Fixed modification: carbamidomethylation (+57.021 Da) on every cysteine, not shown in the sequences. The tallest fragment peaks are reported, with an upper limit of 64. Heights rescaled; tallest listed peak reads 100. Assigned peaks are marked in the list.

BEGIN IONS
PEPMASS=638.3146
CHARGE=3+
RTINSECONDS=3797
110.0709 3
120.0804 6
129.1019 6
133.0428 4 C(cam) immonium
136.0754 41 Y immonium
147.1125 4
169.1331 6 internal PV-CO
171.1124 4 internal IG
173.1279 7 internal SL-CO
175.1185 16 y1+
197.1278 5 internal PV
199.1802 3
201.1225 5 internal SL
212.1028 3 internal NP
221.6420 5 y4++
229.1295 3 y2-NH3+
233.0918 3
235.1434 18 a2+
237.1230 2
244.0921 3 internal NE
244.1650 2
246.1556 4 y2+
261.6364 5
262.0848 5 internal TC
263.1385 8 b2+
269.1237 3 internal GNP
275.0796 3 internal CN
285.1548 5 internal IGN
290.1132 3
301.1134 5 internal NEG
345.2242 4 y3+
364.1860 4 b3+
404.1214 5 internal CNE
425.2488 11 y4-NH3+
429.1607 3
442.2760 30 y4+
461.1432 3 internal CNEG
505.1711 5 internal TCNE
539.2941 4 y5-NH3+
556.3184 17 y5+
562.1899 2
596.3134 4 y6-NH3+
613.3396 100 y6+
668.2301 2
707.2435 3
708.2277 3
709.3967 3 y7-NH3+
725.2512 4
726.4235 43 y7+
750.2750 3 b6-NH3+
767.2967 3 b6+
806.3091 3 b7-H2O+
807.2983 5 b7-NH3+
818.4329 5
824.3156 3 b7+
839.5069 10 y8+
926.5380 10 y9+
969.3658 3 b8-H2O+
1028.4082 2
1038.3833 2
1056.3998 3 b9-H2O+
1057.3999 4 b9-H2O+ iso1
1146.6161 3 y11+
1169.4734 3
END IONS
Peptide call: VYTCNEGYSLIGNPVAR
Est. probability: 0.99
Mods: only the fixed ones | Error: +3.7 ppm | Cleavages seen: 13 of 16 | Species: Homo sapiens | Order not fixed by the main ion series: V1-Y2, C4-E6

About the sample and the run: The sample originates from Homo sapiens. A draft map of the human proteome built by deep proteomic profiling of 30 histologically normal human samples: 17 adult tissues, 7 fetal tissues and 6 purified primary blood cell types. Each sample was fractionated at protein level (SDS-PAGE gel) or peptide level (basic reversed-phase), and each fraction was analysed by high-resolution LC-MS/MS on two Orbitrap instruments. Experimental condition: clinical group: histologically normal; time: adult; material: gallbladder; extract: basic reversed-phase peptide fractionation; method: basic reversed-phase fractionation, LTQ Orbitrap Elite; fraction: 16. Fragmentation was carried out by HCD.